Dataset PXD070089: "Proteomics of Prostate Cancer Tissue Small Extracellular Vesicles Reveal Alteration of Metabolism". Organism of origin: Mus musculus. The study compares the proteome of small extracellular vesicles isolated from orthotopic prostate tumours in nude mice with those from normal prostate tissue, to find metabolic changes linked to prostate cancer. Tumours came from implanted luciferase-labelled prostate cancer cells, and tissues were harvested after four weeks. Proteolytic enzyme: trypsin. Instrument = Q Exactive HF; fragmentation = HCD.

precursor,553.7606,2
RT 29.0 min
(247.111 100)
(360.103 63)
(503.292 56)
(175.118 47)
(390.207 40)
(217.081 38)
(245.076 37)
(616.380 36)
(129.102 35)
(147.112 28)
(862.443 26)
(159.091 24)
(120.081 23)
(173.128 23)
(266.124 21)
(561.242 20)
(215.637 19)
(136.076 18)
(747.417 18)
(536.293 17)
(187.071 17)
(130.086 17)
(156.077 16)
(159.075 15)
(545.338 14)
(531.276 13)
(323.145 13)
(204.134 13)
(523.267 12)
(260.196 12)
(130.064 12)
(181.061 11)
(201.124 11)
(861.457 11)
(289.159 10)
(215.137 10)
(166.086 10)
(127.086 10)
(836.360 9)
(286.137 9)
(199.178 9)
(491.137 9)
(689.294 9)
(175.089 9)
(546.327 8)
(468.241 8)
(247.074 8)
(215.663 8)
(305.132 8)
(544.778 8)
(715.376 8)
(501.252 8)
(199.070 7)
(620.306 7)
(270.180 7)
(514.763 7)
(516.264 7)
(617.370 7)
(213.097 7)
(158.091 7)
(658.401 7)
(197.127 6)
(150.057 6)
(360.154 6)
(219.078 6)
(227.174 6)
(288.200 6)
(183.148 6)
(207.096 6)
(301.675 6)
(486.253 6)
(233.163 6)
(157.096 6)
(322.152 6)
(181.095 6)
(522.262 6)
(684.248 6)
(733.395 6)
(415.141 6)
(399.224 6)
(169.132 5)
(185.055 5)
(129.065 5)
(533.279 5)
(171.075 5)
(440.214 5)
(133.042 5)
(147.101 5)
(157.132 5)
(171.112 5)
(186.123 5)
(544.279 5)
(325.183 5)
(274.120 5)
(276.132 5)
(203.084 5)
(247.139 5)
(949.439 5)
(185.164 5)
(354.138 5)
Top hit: DEDMLITGGR
Confidence in the match: 0.99
Modified residues: none
Chemical formula: C44H75N13O18S
Error: -0.7 ppm
Explained intensity: 29%
Bonds covered: 7 of 9
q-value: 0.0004
Protein: Xanthine dehydrogenase/oxidase (Xdh, Q00519)
Protein positions: 833-842
Organism: Mus musculus
Residues the ladder does not order: D1-E2
Ions assigned: {"b3": 360.103, "y5": 503.292, "y1": 175.118, "y4": 390.207, "a2": 217.081, "b2": 245.076, "y6": 616.380, "y8": 862.443, "y7": 747.417, "y3": 289.159, "y1-NH3": 158.091}